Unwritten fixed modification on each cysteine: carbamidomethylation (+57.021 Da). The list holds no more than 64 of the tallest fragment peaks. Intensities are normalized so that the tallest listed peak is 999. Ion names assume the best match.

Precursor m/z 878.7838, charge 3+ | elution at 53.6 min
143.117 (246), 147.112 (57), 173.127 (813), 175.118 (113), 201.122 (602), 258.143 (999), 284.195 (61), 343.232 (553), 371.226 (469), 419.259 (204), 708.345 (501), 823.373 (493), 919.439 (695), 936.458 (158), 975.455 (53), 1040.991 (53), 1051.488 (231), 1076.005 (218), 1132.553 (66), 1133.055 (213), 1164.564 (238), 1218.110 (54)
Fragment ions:
* 147.112 = y1
* 419.259 = y4
* 708.345 = y7
* 823.373 = y8
* 936.458 = y9
* 1051.488 = y10
* 1164.564 = y11
* 919.439 = y18 2+
* 1076.005 = y21 2+
* 1132.553 = y22 2+
* 201.122 = b2
* 258.143 = b3
* 371.226 = b4
* 173.127 = a2
* 343.232 = a4
* 284.195 = int IGI
Candidate: SIGIIANQPSVM[Oxidation]SGVLDIDSSDKGSK
ID confidence: probable
Modified residues: oxidation on M12; Mass error: +2.9 ppm; Matched intensity: 90%; Backbone bonds with an ion: 12 of 25; Precursor neutral mass: 2633.330 Da

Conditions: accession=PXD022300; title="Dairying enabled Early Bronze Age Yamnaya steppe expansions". Ancient dental calculus from individuals of the western Eurasian steppe, from the Eneolithic to the Late Bronze Age, was analysed by shotgun palaeoproteomics. The aim was to detect dietary milk proteins and their animal source, and to test whether dairying began at the start of the Early Bronze Age. Each run is one individual's calculus extract. Conditions of this sample: organism: Homo sapiens; material: dental calculus (ancient). Proteolytic enzyme: trypsin. Measurements were performed with Q Exactive HF as the instrument.